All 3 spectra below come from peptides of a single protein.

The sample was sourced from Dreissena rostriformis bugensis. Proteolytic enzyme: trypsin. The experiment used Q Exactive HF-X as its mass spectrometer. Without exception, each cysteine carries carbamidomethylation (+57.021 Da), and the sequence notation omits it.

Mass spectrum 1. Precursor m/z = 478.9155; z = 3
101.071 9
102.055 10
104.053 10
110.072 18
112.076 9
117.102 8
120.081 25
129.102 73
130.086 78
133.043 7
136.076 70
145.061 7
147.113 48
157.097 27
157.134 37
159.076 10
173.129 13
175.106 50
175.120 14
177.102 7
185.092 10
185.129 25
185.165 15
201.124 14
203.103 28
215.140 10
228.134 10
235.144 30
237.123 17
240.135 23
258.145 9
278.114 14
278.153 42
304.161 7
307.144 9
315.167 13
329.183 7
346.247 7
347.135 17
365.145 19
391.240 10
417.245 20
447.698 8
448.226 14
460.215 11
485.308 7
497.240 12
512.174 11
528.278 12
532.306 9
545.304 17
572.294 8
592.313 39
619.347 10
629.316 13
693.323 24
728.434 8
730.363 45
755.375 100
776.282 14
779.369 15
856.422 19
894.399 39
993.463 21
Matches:
1) GSLAIVDCSGEAKK [high, 99%]
Peak assignments:
101.071 9 n/a
102.055 10 imm E
104.053 10 n/a
110.072 18 n/a
112.076 9 n/a
117.102 8 n/a
120.081 25 n/a
129.102 73 y1-H2O
130.086 78 y1-NH3
133.043 7 imm C(cam)
136.076 70 n/a
145.061 7 b2
147.113 48 y1
157.097 27 n/a
157.134 37 n/a
159.076 10 n/a
173.129 13 n/a
175.106 50 n/a
175.120 14 n/a
177.102 7 n/a
185.092 10 n/a
185.129 25 n/a
185.165 15 n/a
201.124 14 n/a
203.103 28 n/a
215.140 10 n/a
228.134 10 n/a
235.144 30 n/a
237.123 17 n/a
240.135 23 b3-H2O
258.145 9 b3
278.114 14 n/a
278.153 42 n/a
304.161 7 n/a
307.144 9 n/a
315.167 13 n/a
329.183 7 b4
346.247 7 y3
347.135 17 n/a
365.145 19 n/a
391.240 10 n/a
417.245 20 n/a
447.698 8 y8²⁺
448.226 14 n/a
460.215 11 n/a
485.308 7 n/a
497.240 12 y9²⁺
512.174 11 n/a
528.278 12 n/a
532.306 9 y5
545.304 17 n/a
572.294 8 n/a
592.313 39 n/a
619.347 10 y6
629.316 13 n/a
693.323 24 n/a
728.434 8 n/a
730.363 45 n/a
755.375 100 n/a
776.282 14 n/a
779.369 15 y7
856.422 19 n/a
894.399 39 y8
993.463 21 y9

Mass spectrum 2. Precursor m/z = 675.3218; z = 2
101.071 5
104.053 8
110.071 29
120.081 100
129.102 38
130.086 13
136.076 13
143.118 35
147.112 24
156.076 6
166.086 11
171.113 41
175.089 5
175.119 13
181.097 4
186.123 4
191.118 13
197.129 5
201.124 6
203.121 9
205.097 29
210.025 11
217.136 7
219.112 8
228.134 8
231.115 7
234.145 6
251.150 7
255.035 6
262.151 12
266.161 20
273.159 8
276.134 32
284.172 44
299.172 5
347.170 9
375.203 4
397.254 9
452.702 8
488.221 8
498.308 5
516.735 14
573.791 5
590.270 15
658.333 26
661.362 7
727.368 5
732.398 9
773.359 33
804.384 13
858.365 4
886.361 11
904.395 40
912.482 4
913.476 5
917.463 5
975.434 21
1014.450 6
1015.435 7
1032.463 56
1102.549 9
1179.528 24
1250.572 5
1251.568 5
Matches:
1) VAFGAMDCTIHK [high, 99%]
Peak assignments:
101.071 5 n/a
104.053 8 imm M
110.071 29 imm H
120.081 100 imm F
129.102 38 y1-H2O
130.086 13 y1-NH3
136.076 13 n/a
143.118 35 a2
147.112 24 y1
156.076 6 n/a
166.086 11 n/a
171.113 41 b2
175.089 5 n/a
175.119 13 n/a
181.097 4 n/a
186.123 4 n/a
191.118 13 internal-AF-CO
197.129 5 n/a
201.124 6 n/a
203.121 9 n/a
205.097 29 internal-FG
210.025 11 n/a
217.136 7 n/a
219.112 8 internal-AF
228.134 8 n/a
231.115 7 n/a
234.145 6 n/a
251.150 7 internal-IH
255.035 6 n/a
262.151 12 n/a
266.161 20 y2-H2O
273.159 8 n/a
276.134 32 internal-AFG
284.172 44 y2
299.172 5 n/a
347.170 9 internal-AFGA
375.203 4 b4
397.254 9 y3
452.702 8 y7²⁺
488.221 8 y8²⁺
498.308 5 y4
516.735 14 y9²⁺
573.791 5 n/a
590.270 15 y10²⁺
658.333 26 y5
661.362 7 n/a
727.368 5 n/a
732.398 9 n/a
773.359 33 y6
804.384 13 n/a
858.365 4 n/a
886.361 11 n/a
904.395 40 y7
912.482 4 n/a
913.476 5 n/a
917.463 5 n/a
975.434 21 y8
1014.450 6 y9-H2O
1015.435 7 y9-NH3
1032.463 56 y9
1102.549 9 n/a
1179.528 24 y10
1250.572 5 y11
1251.568 5 y11 iso1

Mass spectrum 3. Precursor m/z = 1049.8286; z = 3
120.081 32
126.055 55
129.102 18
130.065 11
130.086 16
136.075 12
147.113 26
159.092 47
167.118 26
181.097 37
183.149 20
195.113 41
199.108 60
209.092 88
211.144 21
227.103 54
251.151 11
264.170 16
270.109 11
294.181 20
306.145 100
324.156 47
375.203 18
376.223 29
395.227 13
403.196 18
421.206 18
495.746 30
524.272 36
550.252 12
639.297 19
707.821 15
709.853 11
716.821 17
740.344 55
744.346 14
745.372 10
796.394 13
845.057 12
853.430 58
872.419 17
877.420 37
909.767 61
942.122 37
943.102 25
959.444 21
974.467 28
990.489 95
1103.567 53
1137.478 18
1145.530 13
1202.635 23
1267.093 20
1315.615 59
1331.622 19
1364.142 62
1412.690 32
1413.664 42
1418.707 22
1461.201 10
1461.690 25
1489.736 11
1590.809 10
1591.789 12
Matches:
1) EPPPPAPEEQSWADTPSEVIHLTDETFK [high, 99%]
Peak assignments:
120.081 32 imm F
126.055 55 n/a
129.102 18 y1-H2O
130.065 11 n/a
130.086 16 y1-NH3
136.075 12 n/a
147.113 26 y1
159.092 47 imm W
167.118 26 internal-PP-CO
181.097 37 n/a
183.149 20 n/a
195.113 41 internal-PP
199.108 60 a2
209.092 88 b2-H2O
211.144 21 n/a
227.103 54 b2
251.151 11 internal-IH
264.170 16 n/a
270.109 11 n/a
294.181 20 y2
306.145 100 b3-H2O
324.156 47 b3
375.203 18 n/a
376.223 29 n/a
395.227 13 y3
403.196 18 b4-H2O
421.206 18 b4
495.746 30 y8²⁺
524.272 36 y4
550.252 12 n/a
639.297 19 y5
707.821 15 n/a
709.853 11 y12²⁺
716.821 17 n/a
740.344 55 y6
744.346 14 n/a
745.372 10 n/a
796.394 13 n/a
845.057 12 n/a
853.430 58 y7
872.419 17 n/a
877.420 37 n/a
909.767 61 n/a
942.122 37 n/a
943.102 25 n/a
959.444 21 n/a
974.467 28 y26³⁺
990.489 95 y8
1103.567 53 y9
1137.478 18 n/a
1145.530 13 n/a
1202.635 23 y10
1267.093 20 n/a
1315.615 59 y23²⁺
1331.622 19 n/a
1364.142 62 y24²⁺
1412.690 32 n/a
1413.664 42 n/a
1418.707 22 y12
1461.201 10 y26²⁺
1461.690 25 n/a
1489.736 11 n/a
1590.809 10 n/a
1591.789 12 n/a

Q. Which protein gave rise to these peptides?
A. Thioredoxin domain-containing protein (DPMN_031692, A0A9D4M3L0, Dreissena polymorpha).

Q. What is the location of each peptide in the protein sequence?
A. GSLAIVDCSGEAKK (76-89), EPPPPAPEEQSWADTPSEVIHLTDETFK (375-402), VAFGAMDCTIHK (443-454).

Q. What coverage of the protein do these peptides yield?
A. The coverage comes to 54 of 759 residues, or 7%.